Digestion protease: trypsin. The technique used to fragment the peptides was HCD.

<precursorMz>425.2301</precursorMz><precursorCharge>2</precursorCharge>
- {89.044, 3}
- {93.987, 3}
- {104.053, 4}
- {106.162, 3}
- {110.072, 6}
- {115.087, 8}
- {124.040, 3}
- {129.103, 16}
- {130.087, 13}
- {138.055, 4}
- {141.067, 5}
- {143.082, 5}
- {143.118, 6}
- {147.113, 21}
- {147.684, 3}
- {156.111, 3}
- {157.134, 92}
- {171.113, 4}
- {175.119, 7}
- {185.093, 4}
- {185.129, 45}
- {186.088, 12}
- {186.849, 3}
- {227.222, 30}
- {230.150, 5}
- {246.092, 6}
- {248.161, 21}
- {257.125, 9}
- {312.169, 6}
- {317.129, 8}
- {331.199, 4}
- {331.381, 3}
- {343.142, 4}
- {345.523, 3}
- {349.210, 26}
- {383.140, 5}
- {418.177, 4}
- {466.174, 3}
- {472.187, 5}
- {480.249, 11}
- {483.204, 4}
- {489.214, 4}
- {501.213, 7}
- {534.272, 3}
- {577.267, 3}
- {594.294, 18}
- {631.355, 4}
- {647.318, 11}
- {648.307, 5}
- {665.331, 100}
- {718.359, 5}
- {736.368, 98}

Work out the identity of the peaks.
immonium M 104.053, internal AA-CO 115.087, y1-H2O 129.103, y1-NH3 130.087, internal AA 143.082, y1 147.113, a2 157.134, b2 185.129, internal AN 186.088, y2-H2O 230.150, internal NM 246.092, y2 248.161, internal AAN 257.125, internal ANM 317.129, y3-H2O 331.199, y3 349.210, internal ANMT 418.177, y4 480.249, y5-NH3 577.267, y5 594.294, y6-H2O 647.318, y6-NH3 648.307, y6 665.331, y7-H2O 718.359, y7 736.368

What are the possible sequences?
LAANMTTK (prob. 99%)